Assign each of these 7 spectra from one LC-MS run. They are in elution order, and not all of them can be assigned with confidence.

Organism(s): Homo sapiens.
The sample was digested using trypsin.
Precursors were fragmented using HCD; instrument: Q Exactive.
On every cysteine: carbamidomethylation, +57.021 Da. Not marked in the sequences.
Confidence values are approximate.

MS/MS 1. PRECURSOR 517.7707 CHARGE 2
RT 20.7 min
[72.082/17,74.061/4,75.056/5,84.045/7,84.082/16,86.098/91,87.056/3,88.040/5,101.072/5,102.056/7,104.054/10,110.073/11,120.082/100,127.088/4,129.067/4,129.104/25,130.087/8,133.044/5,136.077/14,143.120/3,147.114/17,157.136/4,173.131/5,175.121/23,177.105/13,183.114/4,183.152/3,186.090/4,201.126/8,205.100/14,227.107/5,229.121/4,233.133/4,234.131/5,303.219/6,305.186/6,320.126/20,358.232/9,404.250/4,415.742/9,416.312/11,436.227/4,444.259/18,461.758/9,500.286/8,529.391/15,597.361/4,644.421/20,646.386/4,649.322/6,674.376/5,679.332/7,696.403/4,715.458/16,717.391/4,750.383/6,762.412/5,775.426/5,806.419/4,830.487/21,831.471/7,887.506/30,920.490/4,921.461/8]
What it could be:
1) LDCEIVSAK, more likely than not
Peak identities:
[72.082/17 imm(V),74.061/4 ?,75.056/5 ?,84.045/7 imm(E-H2O),84.082/16 imm(K-NH3),86.098/91 imm(L/I),87.056/3 ?,88.040/5 imm(D),101.072/5 ?,102.056/7 imm(E),104.054/10 ?,110.073/11 ?,120.082/100 ?,127.088/4 ?,129.067/4 ?,129.104/25 y1-H2O,130.087/8 y1-NH3,133.044/5 imm(C(cam)),136.077/14 ?,143.120/3 ?,147.114/17 y1,157.136/4 ?,173.131/5 ?,175.121/23 ?,177.105/13 ?,183.114/4 ?,183.152/3 ?,186.090/4 ?,201.126/8 a2,205.100/14 ?,227.107/5 ?,229.121/4 b2,233.133/4 ?,234.131/5 ?,303.219/6 ?,305.186/6 y3,320.126/20 ?,358.232/9 ?,404.250/4 y4,415.742/9 ?,416.312/11 ?,436.227/4 ?,444.259/18 ?,461.758/9 ?,500.286/8 ?,529.391/15 ?,597.361/4 ?,644.421/20 ?,646.386/4 y6,649.322/6 ?,674.376/5 ?,679.332/7 ?,696.403/4 ?,715.458/16 ?,717.391/4 ?,750.383/6 ?,762.412/5 ?,775.426/5 ?,806.419/4 y7,830.487/21 ?,831.471/7 ?,887.506/30 ?,920.490/4 ?,921.461/8 y8]

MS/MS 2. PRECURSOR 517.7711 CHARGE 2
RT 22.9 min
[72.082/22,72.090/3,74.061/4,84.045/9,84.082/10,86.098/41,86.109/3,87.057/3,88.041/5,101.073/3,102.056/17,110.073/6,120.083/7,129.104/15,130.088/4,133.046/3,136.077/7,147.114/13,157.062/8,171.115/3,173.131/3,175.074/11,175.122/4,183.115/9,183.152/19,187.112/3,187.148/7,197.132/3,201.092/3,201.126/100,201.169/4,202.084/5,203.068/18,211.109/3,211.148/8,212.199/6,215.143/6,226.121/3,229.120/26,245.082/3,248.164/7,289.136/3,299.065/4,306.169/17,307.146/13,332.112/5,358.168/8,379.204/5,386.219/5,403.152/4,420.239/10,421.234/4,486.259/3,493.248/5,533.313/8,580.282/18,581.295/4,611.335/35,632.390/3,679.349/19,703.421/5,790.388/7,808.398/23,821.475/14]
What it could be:
1) SDEAVILCK, highly likely
Peak identities:
[72.082/22 imm(V),72.090/3 ?,74.061/4 ?,84.045/9 imm(E-H2O),84.082/10 imm(K-NH3),86.098/41 imm(L/I),86.109/3 ?,87.057/3 ?,88.041/5 imm(D),101.073/3 ?,102.056/17 imm(E),110.073/6 ?,120.083/7 ?,129.104/15 y1-H2O,130.088/4 y1-NH3,133.046/3 imm(C(cam)),136.077/7 ?,147.114/13 y1,157.062/8 ?,171.115/3 ?,173.131/3 ?,175.074/11 a2,175.122/4 ?,183.115/9 ?,183.152/19 ?,187.112/3 ?,187.148/7 ?,197.132/3 ?,201.092/3 ?,201.126/100 ?,201.169/4 ?,202.084/5 ?,203.068/18 b2,211.109/3 ?,211.148/8 ?,212.199/6 ?,215.143/6 ?,226.121/3 ?,229.120/26 ?,245.082/3 ?,248.164/7 ?,289.136/3 y2-H2O,299.065/4 ?,306.169/17 ?,307.146/13 y2,332.112/5 b3,358.168/8 ?,379.204/5 ?,386.219/5 ?,403.152/4 b4,420.239/10 y3,421.234/4 ?,486.259/3 ?,493.248/5 ?,533.313/8 y4,580.282/18 ?,581.295/4 ?,611.335/35 ?,632.390/3 y5,679.349/19 ?,703.421/5 y6,790.388/7 ?,808.398/23 ?,821.475/14 ?]

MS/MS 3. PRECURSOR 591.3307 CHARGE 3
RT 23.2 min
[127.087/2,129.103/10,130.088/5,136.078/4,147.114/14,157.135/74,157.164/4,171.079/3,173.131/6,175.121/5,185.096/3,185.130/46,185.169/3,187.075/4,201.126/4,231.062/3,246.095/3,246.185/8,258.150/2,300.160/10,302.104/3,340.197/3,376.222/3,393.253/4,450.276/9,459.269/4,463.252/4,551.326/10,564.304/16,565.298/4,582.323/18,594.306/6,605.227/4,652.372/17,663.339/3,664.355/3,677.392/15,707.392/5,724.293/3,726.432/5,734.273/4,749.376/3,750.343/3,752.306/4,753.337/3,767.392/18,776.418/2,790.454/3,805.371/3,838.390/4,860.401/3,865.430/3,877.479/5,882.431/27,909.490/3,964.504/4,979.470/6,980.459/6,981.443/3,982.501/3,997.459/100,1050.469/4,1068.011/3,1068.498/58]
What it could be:
1) ISQHQISTSIITSTQK, highly likely
Peak identities:
[127.087/2 ?,129.103/10 y1-H2O,130.088/5 y1-NH3,136.078/4 ?,147.114/14 y1,157.135/74 ?,157.164/4 ?,171.079/3 ?,173.131/6 a2,175.121/5 ?,185.096/3 ?,185.130/46 ?,185.169/3 ?,187.075/4 ?,201.126/4 b2,231.062/3 ?,246.095/3 ?,246.185/8 ?,258.150/2 y2-NH3,300.160/10 ?,302.104/3 ?,340.197/3 ?,376.222/3 y3,393.253/4 ?,450.276/9 ?,459.269/4 ?,463.252/4 y4,551.326/10 ?,564.304/16 y5,565.298/4 ?,582.323/18 ?,594.306/6 b5,605.227/4 ?,652.372/17 ?,663.339/3 ?,664.355/3 ?,677.392/15 y6,707.392/5 b6,724.293/3 ?,726.432/5 ?,734.273/4 ?,749.376/3 ?,750.343/3 ?,752.306/4 ?,753.337/3 ?,767.392/18 ?,776.418/2 b7-H2O,790.454/3 ?,805.371/3 ?,838.390/4 ?,860.401/3 ?,865.430/3 ?,877.479/5 ?,882.431/27 ?,909.490/3 ?,964.504/4 b9-H2O,979.470/6 ?,980.459/6 ?,981.443/3 ?,982.501/3 b9,997.459/100 ?,1050.469/4 ?,1068.011/3 ?,1068.498/58 ?]

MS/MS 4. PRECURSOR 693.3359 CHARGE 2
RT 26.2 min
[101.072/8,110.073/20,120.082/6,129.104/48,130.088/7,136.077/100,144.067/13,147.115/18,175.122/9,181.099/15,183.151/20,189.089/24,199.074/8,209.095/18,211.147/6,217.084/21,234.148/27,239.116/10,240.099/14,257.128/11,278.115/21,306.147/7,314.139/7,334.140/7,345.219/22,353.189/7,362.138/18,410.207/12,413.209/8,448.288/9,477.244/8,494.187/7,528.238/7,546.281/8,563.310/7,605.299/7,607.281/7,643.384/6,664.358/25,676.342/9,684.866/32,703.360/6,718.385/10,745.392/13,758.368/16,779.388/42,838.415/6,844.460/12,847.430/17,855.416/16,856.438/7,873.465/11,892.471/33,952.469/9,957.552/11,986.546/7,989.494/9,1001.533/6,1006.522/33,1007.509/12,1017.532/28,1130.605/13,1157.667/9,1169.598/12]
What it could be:
1) DTYNLDTDTISK, almost certain
Peak identities:
[101.072/8 ?,110.073/20 ?,120.082/6 ?,129.104/48 y1-H2O,130.088/7 y1-NH3,136.077/100 imm(Y),144.067/13 ?,147.115/18 y1,175.122/9 ?,181.099/15 ?,183.151/20 ?,189.089/24 a2,199.074/8 b2-H2O,209.095/18 ?,211.147/6 ?,217.084/21 b2,234.148/27 y2,239.116/10 ?,240.099/14 ?,257.128/11 ?,278.115/21 int. YN,306.147/7 ?,314.139/7 ?,334.140/7 ?,345.219/22 ?,353.189/7 ?,362.138/18 b3-H2O,410.207/12 ?,413.209/8 ?,448.288/9 y4,477.244/8 ?,494.187/7 ?,528.238/7 ?,546.281/8 y5-NH3,563.310/7 y5,605.299/7 ?,607.281/7 b5,643.384/6 ?,664.358/25 y6,676.342/9 ?,684.866/32 ?,703.360/6 ?,718.385/10 ?,745.392/13 ?,758.368/16 ?,779.388/42 y7,838.415/6 ?,844.460/12 ?,847.430/17 ?,855.416/16 ?,856.438/7 ?,873.465/11 ?,892.471/33 y8,952.469/9 ?,957.552/11 ?,986.546/7 ?,989.494/9 y9-NH3,1001.533/6 ?,1006.522/33 y9,1007.509/12 ?,1017.532/28 ?,1130.605/13 ?,1157.667/9 ?,1169.598/12 ?]

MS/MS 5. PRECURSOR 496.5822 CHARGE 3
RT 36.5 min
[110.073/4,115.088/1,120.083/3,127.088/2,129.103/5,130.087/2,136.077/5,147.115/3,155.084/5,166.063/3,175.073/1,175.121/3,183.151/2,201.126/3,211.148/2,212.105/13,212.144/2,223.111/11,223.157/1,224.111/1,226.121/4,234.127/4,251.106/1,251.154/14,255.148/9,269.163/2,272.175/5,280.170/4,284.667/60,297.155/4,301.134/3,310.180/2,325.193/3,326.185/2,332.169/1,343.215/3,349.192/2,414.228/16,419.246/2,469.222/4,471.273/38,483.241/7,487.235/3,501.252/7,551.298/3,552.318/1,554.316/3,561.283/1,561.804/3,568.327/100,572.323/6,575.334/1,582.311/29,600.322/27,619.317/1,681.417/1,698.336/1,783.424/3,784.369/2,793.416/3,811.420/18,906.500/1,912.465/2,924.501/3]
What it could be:
1) SYDPLKMDEVYK, highly likely
Peak identities:
[110.073/4 ?,115.088/1 ?,120.083/3 ?,127.088/2 ?,129.103/5 y1-H2O,130.087/2 y1-NH3,136.077/5 imm(Y),147.115/3 y1,155.084/5 ?,166.063/3 ?,175.073/1 ?,175.121/3 ?,183.151/2 ?,201.126/3 ?,211.148/2 ?,212.105/13 ?,212.144/2 ?,223.111/11 a2,223.157/1 ?,224.111/1 ?,226.121/4 ?,234.127/4 ?,251.106/1 b2,251.154/14 ?,255.148/9 ?,269.163/2 ?,272.175/5 ?,280.170/4 ?,284.667/60 ?,297.155/4 ?,301.134/3 ?,310.180/2 y2,325.193/3 ?,326.185/2 ?,332.169/1 ?,343.215/3 ?,349.192/2 ?,414.228/16 ?,419.246/2 ?,469.222/4 ?,471.273/38 ?,483.241/7 ?,487.235/3 ?,501.252/7 ?,551.298/3 ?,552.318/1 ?,554.316/3 ?,561.283/1 ?,561.804/3 y9 2+,568.327/100 ?,572.323/6 ?,575.334/1 ?,582.311/29 ?,600.322/27 ?,619.317/1 y10 2+,681.417/1 ?,698.336/1 ?,783.424/3 ?,784.369/2 y6,793.416/3 ?,811.420/18 ?,906.500/1 ?,912.465/2 y7,924.501/3 ?]

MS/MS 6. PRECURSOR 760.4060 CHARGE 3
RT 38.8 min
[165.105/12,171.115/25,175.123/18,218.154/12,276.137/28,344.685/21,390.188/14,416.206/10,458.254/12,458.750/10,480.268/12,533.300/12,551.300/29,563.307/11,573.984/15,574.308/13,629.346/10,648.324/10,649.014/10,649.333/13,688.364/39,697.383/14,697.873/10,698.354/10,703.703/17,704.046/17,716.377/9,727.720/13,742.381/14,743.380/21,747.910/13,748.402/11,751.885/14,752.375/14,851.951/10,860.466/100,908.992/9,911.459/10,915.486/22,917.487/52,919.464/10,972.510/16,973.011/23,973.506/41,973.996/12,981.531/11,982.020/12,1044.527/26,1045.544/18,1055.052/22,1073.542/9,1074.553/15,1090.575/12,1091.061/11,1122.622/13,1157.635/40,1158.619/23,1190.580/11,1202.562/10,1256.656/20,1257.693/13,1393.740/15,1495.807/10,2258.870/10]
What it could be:
1) VAFQNPQTHVIENLHAAAYR, almost certain
Peak identities:
[165.105/12 ?,171.115/25 b2,175.123/18 y1,218.154/12 ?,276.137/28 ?,344.685/21 y6 2+,390.188/14 ?,416.206/10 ?,458.254/12 y8 2+,458.750/10 ?,480.268/12 y4,533.300/12 ?,551.300/29 y5,563.307/11 ?,573.984/15 ?,574.308/13 ?,629.346/10 ?,648.324/10 ?,649.014/10 ?,649.333/13 ?,688.364/39 y6,697.383/14 y12 2+,697.873/10 ?,698.354/10 ?,703.703/17 y18 3+,704.046/17 ?,716.377/9 ?,727.720/13 ?,742.381/14 ?,743.380/21 ?,747.910/13 y13 2+,748.402/11 ?,751.885/14 ?,752.375/14 ?,851.951/10 y15-NH3 2+,860.466/100 y15 2+,908.992/9 ?,911.459/10 ?,915.486/22 y8,917.487/52 y16 2+,919.464/10 ?,972.510/16 y17-H2O 2+,973.011/23 y17-NH3 2+,973.506/41 y17-NH3 2+ 13C,973.996/12 ?,981.531/11 y17 2+,982.020/12 ?,1044.527/26 y9,1045.544/18 ?,1055.052/22 y18 2+,1073.542/9 ?,1074.553/15 ?,1090.575/12 y19 2+,1091.061/11 ?,1122.622/13 ?,1157.635/40 y10,1158.619/23 ?,1190.580/11 ?,1202.562/10 ?,1256.656/20 ?,1257.693/13 ?,1393.740/15 y12,1495.807/10 ?,2258.870/10 ?]

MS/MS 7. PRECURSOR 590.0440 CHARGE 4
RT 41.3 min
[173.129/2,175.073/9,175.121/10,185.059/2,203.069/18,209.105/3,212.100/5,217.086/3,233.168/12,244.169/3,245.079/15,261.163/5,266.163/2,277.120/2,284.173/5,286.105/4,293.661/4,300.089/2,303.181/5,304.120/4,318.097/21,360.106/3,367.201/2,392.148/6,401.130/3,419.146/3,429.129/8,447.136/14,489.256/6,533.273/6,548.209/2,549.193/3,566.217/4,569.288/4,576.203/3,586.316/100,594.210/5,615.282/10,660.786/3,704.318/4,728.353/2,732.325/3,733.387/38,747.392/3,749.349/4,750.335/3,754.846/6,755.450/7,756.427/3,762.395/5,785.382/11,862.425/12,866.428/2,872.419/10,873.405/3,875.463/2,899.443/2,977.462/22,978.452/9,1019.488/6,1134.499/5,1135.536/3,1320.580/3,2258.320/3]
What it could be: unassigned